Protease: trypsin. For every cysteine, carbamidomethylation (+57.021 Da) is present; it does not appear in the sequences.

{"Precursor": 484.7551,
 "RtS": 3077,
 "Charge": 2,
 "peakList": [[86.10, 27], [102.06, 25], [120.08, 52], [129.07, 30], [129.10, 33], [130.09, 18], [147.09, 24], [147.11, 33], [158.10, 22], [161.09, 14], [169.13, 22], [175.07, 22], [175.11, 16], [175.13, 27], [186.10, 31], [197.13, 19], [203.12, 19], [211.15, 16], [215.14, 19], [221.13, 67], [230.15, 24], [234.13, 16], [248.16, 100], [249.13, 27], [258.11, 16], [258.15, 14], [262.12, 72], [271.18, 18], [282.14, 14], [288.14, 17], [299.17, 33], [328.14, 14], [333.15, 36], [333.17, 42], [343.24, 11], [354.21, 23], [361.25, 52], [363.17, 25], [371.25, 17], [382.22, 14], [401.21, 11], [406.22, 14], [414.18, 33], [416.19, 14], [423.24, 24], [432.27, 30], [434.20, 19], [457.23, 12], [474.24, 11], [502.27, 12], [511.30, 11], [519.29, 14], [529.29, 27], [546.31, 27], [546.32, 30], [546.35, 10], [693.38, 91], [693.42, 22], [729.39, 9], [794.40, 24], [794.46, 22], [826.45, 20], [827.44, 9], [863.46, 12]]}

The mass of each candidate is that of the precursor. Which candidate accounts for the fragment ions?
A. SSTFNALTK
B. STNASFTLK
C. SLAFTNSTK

A

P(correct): 0.99
Identified fragments:
* 147.11 = y1
* 248.16 = y2
* 361.25 = y3
* 546.32 = y5
* 693.38 = y6
* 794.46 = y7
* 175.07 = b2
* 129.10 = y1-H2O
* 130.09 = y1-NH3
* 230.15 = y2-H2O
* 343.24 = y3-H2O
* 529.29 = y5-NH3
* 863.46 = y8-H2O
* 258.11 = b3-H2O
* 120.08 = imm(F)